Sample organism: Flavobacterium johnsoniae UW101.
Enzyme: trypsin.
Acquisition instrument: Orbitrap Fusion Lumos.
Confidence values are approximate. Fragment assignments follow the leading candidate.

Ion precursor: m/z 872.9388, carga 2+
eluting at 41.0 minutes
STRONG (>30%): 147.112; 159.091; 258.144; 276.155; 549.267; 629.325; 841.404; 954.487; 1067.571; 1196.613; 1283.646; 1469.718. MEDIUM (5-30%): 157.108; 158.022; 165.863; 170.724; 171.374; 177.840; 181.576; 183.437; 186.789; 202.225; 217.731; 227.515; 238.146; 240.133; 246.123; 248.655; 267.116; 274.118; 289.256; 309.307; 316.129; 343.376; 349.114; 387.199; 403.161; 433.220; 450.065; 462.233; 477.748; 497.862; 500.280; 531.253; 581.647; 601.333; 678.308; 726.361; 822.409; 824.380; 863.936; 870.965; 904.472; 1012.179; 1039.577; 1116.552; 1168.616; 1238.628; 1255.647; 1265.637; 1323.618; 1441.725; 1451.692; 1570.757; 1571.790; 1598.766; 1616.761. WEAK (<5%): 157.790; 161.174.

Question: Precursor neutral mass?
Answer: Take the m/z, subtract 1.00728, multiply what remains by 2, and you get 1743.863 Da.

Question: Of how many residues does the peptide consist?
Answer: The peptide has 14 residues.

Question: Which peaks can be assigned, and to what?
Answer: 147.112 y1, 159.091 Imm-W, 246.123 internal SW-CO, 258.144 y2-H2O, 274.118 internal SW, 276.155 y2, 316.129 internal WE, 387.199 b3, 403.161 internal ESW, 462.233 y3, 477.748 b8 2+, 500.280 b4, 531.253 y4-H2O, 549.267 y4, 601.333 a5, 629.325 b5, 678.308 y5, 726.361 b12-H2O 2+, 824.380 b7-NH3, 841.404 b7, 863.936 parent-H2O 2+, 904.472 y7, 954.487 b8, 1039.577 a9, 1067.571 b9, 1116.552 y9, 1168.616 a10, 1196.613 b10, 1255.647 a11, 1265.637 b11-H2O, 1283.646 b11, 1441.725 a12, 1469.718 b12, 1570.757 y13-H2O, 1598.766 b13

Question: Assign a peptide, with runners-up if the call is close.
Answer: RTELEPDLLESWEK
Confidence: very strong

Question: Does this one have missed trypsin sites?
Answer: 1 altogether: after R1.

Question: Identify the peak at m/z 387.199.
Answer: The ion at m/z 387.199 is b3, corresponding to the first 3 residues (RTE), charge 1+.

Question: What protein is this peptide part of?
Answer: NAD(P)H dehydrogenase (Quinone) (Fjoh_4532, A5FB81), residues 56 to 69.